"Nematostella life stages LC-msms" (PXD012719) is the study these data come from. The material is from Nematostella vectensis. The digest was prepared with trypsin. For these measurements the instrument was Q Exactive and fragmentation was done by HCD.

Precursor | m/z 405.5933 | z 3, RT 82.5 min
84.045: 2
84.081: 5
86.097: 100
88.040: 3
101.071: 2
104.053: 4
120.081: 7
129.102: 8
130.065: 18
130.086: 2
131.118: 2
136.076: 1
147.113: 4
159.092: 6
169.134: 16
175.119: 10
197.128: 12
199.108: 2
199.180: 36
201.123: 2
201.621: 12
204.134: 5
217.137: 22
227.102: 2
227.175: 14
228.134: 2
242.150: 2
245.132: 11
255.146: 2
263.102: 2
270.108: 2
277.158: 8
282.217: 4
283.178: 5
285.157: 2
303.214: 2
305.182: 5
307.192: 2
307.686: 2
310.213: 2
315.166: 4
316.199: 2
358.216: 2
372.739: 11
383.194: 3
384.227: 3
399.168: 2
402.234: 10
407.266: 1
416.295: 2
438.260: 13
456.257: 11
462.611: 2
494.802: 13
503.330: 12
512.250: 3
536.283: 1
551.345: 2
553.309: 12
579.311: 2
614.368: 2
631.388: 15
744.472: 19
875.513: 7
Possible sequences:
#1 LLLMLQSIKR: 99%
Molecular formula: C55H103N15O13S
Error: +0.0 ppm
Backbone bonds with an ion: 9 of 9
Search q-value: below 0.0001
Neutral mass: 1213.758 Da
Assignments: y1 +R (175.12), y2 +K (303.21), y3 +I (416.30), y4 +S (503.33), y5 +Q (631.39), y5²⁺ (316.20), y6 +L (744.47), y6²⁺ (372.74), y7 +M (875.51), y7²⁺ (438.26), y8²⁺ +L (494.80), y9²⁺ +L (551.35), b2 +LL (227.18), y5-NH3 (614.37), y5-H2O²⁺ (307.19), y5-NH3²⁺ (307.69), a2 (199.18), SI internal (201.12), LM-CO internal (217.14), LQ internal (242.15), LM internal (245.13), LLM internal (358.22), Q-NH3 immonium (84.05), K-NH3 immonium (84.08), L/I immonium (86.10), Q immonium (101.07), M immonium (104.05)